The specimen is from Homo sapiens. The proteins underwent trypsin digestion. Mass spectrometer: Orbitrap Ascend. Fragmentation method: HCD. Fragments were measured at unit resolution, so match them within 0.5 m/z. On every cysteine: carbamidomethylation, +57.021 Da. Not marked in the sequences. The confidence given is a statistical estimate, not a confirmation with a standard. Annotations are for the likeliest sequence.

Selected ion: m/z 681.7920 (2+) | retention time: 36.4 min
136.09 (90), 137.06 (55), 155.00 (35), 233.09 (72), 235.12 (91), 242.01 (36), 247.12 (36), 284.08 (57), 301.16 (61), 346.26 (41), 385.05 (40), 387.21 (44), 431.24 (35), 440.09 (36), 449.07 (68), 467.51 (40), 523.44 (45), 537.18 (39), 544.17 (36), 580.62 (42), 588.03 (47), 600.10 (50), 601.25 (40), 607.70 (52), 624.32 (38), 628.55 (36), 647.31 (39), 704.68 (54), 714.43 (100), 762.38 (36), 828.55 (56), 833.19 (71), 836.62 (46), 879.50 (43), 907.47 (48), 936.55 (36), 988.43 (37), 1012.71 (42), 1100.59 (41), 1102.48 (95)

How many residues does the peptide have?
It contains 11 residues.

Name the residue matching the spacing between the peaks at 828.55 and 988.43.
Here the gap is 159.88, a match for cysteine (C) with carbamidomethylation with its residue mass of 160.03.

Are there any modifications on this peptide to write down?
Yes. To be listed: a heavy SILAC label on R11.

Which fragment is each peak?
a2 (233.09); y3 (387.21); y6 (714.43); y7 (828.55); y8 (988.43); y9 (1102.48)

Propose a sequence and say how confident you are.
IFNCNPDDMAR(+10) 99%

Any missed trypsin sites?
Zero.

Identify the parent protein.
DNA ligase 3 (LIG3, P49916), residues 333 to 343.

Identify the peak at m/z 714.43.
m/z 714.43 is due to y6, that is, the last 6 residues (PDDMAR), charge 1+.